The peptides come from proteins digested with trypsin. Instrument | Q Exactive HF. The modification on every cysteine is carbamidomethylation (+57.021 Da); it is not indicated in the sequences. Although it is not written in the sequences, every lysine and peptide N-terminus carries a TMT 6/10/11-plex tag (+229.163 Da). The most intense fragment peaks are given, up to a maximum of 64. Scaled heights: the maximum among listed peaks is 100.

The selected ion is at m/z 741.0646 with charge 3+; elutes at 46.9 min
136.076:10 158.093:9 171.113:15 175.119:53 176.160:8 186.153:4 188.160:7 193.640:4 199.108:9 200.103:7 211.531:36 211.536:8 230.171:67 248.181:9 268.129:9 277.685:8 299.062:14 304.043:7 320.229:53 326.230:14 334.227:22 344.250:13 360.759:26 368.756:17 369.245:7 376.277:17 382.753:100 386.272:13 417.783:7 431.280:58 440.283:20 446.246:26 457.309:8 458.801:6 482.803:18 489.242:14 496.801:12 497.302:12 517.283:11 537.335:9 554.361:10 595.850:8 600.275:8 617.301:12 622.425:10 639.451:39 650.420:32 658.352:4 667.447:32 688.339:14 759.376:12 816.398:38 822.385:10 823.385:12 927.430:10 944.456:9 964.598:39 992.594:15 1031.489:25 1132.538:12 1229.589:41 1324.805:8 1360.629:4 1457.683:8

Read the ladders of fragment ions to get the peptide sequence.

Precursor neutral mass is 2220.172 Da (m/z 741.0646, charge state 3+).

y series, C-terminal residue first, counted from water plus a proton (19.018):
y1 175.119: +156.101 = R
y? 489.242: +314.123 = a gap that fits Q + W (order open)
y? 617.301: +128.059 = Q
y? 688.339: +71.038 = A
y? 759.376: +71.037 = A
y? 816.398: +57.022 = G
y? 944.456: +128.058 = Q
y? 1031.489: +87.033 = S
y? 1132.538: +101.049 = T
y? 1229.589: +97.051 = P
y? 1360.629: +131.040 = M
y? 1457.683: +97.054 = P
Going from the last y ion to the whole peptide (MH+): 763.50 = an unread stretch

The b-ion series, read from the N-terminus, with a start of 1.007 (one proton):
b1 386.272: +385.265 = R with the terminal +229.16
b2 457.309: +71.037 = A
b3 554.361: +97.052 = P
b4 667.447: +113.086 = L/I
b? 992.594: +325.147 = an unread stretch

Given the precursor mass, the b ion at 667.447 and the y ion at 1457.683 break bonds that are 97.06 apart: P

That gives RAPLPPMPTSQGAAQ[gap 314.123]R; these steps do not settle the rest. Mass does not tell L from I, so L stands for either.

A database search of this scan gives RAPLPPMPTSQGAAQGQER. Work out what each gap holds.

- GQE: calculated 314.123, observed 314.123
The peptide's calculated mass is 2220.164 Da.

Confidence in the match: very high, 99%
Labelled peaks: b5^2 = 382.753, intact tag = 230.171, b6^2 = 431.280, y1 = 175.119, y12 = 1229.589, a4 = 639.451, a7 = 964.598, y8 = 816.398, b4 = 667.447, b4-NH3 = 650.420, y10 = 1031.489, b4^2 = 334.227, b2-NH3 = 440.283, b7 = 992.594, int PT-CO = 171.113, y4 = 489.242, y6 = 688.339, b1 = 386.272, y7 = 759.376, y11 = 1132.538, b7^2 iso1 = 497.302, y5 = 617.301, b7^2 = 496.801, b3 = 554.361, y9-NH3 = 927.430, b3-NH3 = 537.335, y9 = 944.456, y1-NH3 = 158.093, int PT = 199.108, y14 = 1457.683, y5-NH3 = 600.275, b3^2 = 277.685, b2 = 457.309, b9^2 = 595.850, int AQ = 200.103, b1^2 = 193.640, y13 = 1360.629